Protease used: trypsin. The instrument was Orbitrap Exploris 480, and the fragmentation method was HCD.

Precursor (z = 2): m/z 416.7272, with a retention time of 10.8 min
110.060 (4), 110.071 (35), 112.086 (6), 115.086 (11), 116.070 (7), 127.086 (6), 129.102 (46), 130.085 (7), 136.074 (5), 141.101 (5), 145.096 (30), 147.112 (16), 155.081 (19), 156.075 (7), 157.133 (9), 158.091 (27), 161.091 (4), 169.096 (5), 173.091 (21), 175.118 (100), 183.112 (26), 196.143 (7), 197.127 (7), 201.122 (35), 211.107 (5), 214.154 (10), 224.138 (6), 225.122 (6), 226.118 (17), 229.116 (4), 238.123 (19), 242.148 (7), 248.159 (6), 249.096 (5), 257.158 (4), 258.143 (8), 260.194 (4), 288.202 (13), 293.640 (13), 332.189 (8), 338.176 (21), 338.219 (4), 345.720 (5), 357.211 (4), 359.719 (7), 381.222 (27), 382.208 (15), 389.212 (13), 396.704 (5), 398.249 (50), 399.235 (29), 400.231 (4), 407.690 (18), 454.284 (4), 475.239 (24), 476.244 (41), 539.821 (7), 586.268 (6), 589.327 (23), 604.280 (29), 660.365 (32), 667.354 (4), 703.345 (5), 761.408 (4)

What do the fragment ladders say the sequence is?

From precursor m/z 416.7272 and charge 2+, the neutral mass comes to 831.440 Da.

y series, read from the C-terminus, starting from water plus a proton (19.018):
y1 147.112: +128.094 = K
y3 332.189: +185.077 = a gap, perhaps A + N, or G + Q
y4 389.212: +57.023 = G
y5 476.244: +87.032 = S
y6 589.327: +113.083 = L/I
y7 660.365: +71.038 = A
y8 761.408: +101.043 = T
The gap from the last y ion to the whole peptide (MH+) is 71.04, which corresponds to A

b series | from N-terminus | start H+ (1.007):
b2 173.091: +172.084 = a gap, perhaps A + T
b4 357.211: +184.120 = a gap, perhaps A + L/I

Combined: ATALSG(185.077 Da)K. These steps give only the mass of each gap. L = Leu or Ile.

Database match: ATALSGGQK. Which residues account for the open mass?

185.077: GQ, 185.080 by calculation
Its calculated mass is 831.445 Da, and the precursor gives 831.440.

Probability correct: 0.99
Identified fragments: y1-H2O+ = 129.102, y5+ = 476.244, y7+ = 660.365, a2+ = 145.096, y6+ = 589.327, b2+ = 173.091, b2-H2O+ = 155.081, b3-H2O+ = 226.118, y1+ = 147.112, y4+ = 389.212, y3+ = 332.189, y2-NH3+ = 258.143, y1-NH3+ = 130.085, y8+ = 761.408, y2-H2O+ = 257.158, b4+ = 357.211